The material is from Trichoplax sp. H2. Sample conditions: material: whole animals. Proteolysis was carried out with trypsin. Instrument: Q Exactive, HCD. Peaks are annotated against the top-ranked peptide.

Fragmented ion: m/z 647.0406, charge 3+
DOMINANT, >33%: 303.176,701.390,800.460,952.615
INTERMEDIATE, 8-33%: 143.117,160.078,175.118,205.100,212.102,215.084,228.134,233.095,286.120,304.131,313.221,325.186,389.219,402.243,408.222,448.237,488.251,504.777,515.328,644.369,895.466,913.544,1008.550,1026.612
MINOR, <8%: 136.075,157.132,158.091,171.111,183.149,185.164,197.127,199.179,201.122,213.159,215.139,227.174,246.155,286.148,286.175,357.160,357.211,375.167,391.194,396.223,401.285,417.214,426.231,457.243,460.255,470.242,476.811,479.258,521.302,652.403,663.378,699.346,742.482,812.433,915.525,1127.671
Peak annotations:
* 175.118 = y1+ +R
* 246.155 = y2+ +A
* 303.176 = y3+ +G
* 402.243 = y4+ +V
* 515.328 = y5+ +L
* 644.369 = y6+ +E
* 701.390 = y7+ +G
* 800.460 = y8+ +V
* 913.544 = y9+ +L
* 1127.671 = y11+ +TL
* 233.095 = b2+ +MT
* 304.131 = b3+ +A
* 417.214 = b4+ +I
* 488.251 = b5+ +A
* 699.346 = b7+ +PN
* 812.433 = b8+ +L
* 158.091 = y1-NH3+
* 286.148 = y3-NH3+
* 215.084 = b2-H2O+
* 286.120 = b3-H2O+
* 470.242 = b5-H2O+
* 895.466 = b9-H2O+
* 1008.550 = b10-H2O+
* 205.100 = a2+
* 389.219 = a4+
* 460.255 = a5+
* 185.164 = internal LV-CO
* 197.127 = internal LT-H2O
* 199.179 = internal LL-CO
* 212.102 = internal PN
* 213.159 = internal LV
* 215.139 = internal LT
* 227.174 = internal LL
* 228.134 = internal NL
* 286.175 = internal TAI
* 325.186 = internal PNL
* 357.211 = internal TAIA
* 396.223 = internal IAPN
* 426.231 = internal PNLT
* 652.403 = internal PNLTLL
Sequences that fit:
- MTAIAPNLTLLVGELVGAR [0.99]
Chemical formula: C86H151N23O25S | Calculated mass: 1938.0972 Da | Precursor mass error: +1.4 ppm | Share of listed intensity explained: 72% | Backbone bonds with an ion: 15 of 18 | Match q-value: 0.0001 | Protein match: Nucleolar protein 58 (TRIADDRAFT_30778, B3S885) | Residues: 280-298